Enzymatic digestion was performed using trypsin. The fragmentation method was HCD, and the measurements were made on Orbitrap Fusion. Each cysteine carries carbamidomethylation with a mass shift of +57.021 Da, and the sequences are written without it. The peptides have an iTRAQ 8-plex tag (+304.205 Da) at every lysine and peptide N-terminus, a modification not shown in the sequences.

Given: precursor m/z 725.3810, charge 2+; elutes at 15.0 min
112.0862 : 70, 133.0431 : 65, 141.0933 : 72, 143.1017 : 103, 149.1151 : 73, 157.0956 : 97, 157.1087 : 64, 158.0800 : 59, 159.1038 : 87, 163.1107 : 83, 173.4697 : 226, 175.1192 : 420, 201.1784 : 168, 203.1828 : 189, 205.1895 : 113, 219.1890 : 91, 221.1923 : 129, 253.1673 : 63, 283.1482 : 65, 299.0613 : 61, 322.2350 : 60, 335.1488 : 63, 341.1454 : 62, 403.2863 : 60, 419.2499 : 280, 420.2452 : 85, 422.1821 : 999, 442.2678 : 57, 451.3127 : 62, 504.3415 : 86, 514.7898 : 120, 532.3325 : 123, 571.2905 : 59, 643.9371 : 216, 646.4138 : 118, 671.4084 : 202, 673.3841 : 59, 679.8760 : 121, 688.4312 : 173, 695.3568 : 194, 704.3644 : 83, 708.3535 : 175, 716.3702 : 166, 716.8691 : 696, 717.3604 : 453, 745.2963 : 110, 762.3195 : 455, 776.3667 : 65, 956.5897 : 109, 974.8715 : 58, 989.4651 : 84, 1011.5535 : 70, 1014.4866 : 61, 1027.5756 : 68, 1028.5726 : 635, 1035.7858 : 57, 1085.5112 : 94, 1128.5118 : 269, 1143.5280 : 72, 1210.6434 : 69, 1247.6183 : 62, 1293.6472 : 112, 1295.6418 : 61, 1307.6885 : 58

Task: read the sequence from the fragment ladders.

Precursor m/z 725.3810, charge 2+, neutral mass 1448.747 Da.

y series, read from the C-terminus, starting from water plus a proton (19.018):
y1 175.1192: +156.1014 = R
y2 335.1488: +160.0296 = C(+57.02)
y3 422.1821: +87.0333 = S
y? 762.3195: +340.1374 = an unresolved gap
Difference between MH+ and the last y ion: 687.44 = an unresolved gap

Reading the b ions from the N-terminus, with a proton (1.007) as the start:
b1 419.2499: +418.2426 = N with the terminal +304.21
b2 532.3325: +113.0826 = L/I
b3 688.4312: +156.0987 = R
b? 1028.5726: +340.1414 = an unresolved gap
From the last b ion up to MH+ less water: 403.17 = an unresolved gap

Together the steps give NLR<340.1414>SCR, with each open stretch written as its mass. Read L as L or I.

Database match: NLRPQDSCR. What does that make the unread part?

340.1414 = PQD (calculated 340.138)
Whole peptide: calculated 1448.746 Da, measured 1448.747.

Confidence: 95%
Annotation:
175.1192: y1
335.1488: y2
422.1821: y3
762.3195: y6
419.2499: b1
532.3325: b2
688.4312: b3
1028.5726: b6
514.7898: b6^2
157.1087: y1-H2O
745.2963: y6-NH3
1014.4866: y8-NH3
671.4084: b3-NH3
1011.5535: b6-NH3
504.3415: a2
716.3702: precursor-H2O^2
716.8691: precursor-NH3^2
341.1454: int PQD
112.0862: imm(R-NH3)
133.0431: imm(C(cam))